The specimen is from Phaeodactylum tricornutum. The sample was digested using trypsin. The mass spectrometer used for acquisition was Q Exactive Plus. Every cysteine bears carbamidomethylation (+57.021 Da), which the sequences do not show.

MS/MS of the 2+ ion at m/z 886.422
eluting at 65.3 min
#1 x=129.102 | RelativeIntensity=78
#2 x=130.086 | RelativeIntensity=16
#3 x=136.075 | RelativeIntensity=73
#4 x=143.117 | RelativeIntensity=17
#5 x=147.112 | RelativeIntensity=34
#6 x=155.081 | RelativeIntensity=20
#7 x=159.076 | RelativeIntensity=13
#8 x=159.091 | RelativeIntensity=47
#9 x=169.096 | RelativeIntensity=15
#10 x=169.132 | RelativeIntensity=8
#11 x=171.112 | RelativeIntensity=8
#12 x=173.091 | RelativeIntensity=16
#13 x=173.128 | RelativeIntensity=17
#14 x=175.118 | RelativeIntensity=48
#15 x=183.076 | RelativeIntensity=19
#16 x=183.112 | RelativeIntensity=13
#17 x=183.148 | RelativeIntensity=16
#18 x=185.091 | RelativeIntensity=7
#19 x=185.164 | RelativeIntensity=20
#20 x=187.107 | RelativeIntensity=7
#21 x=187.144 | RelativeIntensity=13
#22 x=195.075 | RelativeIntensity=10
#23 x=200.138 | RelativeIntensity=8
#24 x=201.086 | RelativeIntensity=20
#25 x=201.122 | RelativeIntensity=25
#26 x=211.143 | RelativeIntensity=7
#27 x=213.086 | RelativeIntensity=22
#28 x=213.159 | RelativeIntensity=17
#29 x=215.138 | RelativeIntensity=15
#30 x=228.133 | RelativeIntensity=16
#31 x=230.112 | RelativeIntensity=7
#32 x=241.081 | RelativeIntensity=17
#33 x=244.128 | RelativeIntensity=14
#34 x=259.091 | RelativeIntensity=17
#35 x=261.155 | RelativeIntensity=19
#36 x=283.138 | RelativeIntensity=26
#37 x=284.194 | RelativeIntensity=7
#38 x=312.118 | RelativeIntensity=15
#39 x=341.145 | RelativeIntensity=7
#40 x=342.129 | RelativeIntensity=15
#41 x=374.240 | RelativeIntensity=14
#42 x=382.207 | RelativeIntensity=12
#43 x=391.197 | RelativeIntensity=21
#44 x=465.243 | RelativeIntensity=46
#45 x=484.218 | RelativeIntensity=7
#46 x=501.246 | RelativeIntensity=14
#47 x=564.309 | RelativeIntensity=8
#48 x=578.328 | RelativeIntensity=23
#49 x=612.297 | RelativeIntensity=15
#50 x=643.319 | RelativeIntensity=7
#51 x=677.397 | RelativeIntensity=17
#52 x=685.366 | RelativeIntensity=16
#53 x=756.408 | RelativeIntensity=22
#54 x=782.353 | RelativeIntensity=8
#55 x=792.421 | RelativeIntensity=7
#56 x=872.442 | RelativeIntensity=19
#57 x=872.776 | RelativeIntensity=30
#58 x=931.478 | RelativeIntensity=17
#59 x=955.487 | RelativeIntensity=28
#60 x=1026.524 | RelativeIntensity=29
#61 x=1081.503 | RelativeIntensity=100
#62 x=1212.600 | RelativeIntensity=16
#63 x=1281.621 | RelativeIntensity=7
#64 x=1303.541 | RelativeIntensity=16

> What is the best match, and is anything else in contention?
#1 EAEETWAYDVGFLNK	high

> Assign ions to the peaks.
129.10 -> y1-H2O, 130.09 -> y1-NH3, 136.08 -> imm. Y, 147.11 -> y1, 159.09 -> imm. W, 173.09 -> a2, 183.08 -> b2-H2O, 201.09 -> b2, 244.13 -> y2-NH3, 261.16 -> y2, 312.12 -> b3-H2O, 374.24 -> y3, 578.33 -> y5, 677.40 -> y6, 792.42 -> y7, 955.49 -> y8, 1026.52 -> y9, 1212.60 -> y10

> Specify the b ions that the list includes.
b2.

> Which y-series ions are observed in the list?
y1, y2, y3, y5, y6, y7, y8, y9 and y10.

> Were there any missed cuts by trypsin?
No missed sites.

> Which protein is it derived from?
FAD-binding FR-type domain-containing protein (PTTT1_LOCUS34987, A0A8J9SAR5), residues 219 to 233.